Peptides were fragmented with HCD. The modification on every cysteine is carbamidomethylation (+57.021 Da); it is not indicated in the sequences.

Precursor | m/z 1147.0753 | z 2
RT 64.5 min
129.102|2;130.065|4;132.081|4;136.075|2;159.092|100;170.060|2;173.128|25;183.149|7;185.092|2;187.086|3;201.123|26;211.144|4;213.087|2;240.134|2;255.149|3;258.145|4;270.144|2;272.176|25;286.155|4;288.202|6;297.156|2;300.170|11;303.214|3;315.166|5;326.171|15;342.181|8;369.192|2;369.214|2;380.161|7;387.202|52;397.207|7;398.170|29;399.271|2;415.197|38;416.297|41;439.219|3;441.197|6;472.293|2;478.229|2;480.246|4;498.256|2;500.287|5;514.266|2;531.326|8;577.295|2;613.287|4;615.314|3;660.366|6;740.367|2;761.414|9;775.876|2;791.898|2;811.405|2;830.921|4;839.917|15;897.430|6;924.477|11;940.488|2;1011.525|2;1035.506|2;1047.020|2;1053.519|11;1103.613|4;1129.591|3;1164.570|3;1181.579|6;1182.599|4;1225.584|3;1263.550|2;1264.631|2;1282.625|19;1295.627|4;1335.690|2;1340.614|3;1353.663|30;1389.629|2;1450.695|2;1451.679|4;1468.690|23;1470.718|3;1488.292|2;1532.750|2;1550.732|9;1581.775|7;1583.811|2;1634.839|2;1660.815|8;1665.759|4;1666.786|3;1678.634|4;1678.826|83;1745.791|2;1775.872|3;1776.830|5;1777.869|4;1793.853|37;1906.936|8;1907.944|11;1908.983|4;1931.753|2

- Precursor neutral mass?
  The calculation (m/z − 1.00728) × 2 returns 2292.136 Da.

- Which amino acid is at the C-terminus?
  Lysine, K.

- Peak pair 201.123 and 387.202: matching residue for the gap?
  It works out to 186.079, which fits tryptophan (W) (residue mass 186.079).

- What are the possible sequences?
  TVWIDPLDATQEYTEDLRK
Posterior probability: 0.99

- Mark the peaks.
  y1-H2O	129.102
imm. Y	136.075
imm. W	159.092
a2	173.128
int(PL-CO)	183.149
int(DP-CO)	185.092
b2	201.123
int(PL)	211.144
int(DP)	213.087
int(WI-CO)	272.176
int(VW)	286.155
int(WI)	300.170
y2	303.214
int(IDP)	326.171
b3-H2O	369.192
b3	387.202
int(PLDA)	397.207
y3-NH3	399.271
int(WID)	415.197
y3	416.297
int(DPLD)	441.197
a4	472.293
int(PLDAT)	498.256
b4	500.287
int(VWID)	514.266
y4	531.326
b5	615.314
y5	660.366
y6	761.414
y14++	839.917
y15++	897.430
y7	924.477
y8-H2O	1035.506
y17++	1047.020
y8	1053.519
y9	1181.579
y10	1282.625
y11	1353.663
y12	1468.690
y13	1581.775
y14-H2O	1660.815
y14	1678.826
b15-NH3	1745.791
y15-NH3	1776.830
y15	1793.853
y16	1906.936
y16 isotope	1907.944

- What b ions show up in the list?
  b2, b3, b4 and b5.

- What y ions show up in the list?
  y2, y3, y4, y5, y6, y7, y8, y9, y10, y11, y12, y13, y14, y15, y16 and y17.

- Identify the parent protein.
  Golgi-resident adenosine 3',5'-bisphosphate 3'-phosphatase (BPNT2, Q9NX62), residues 170 to 188.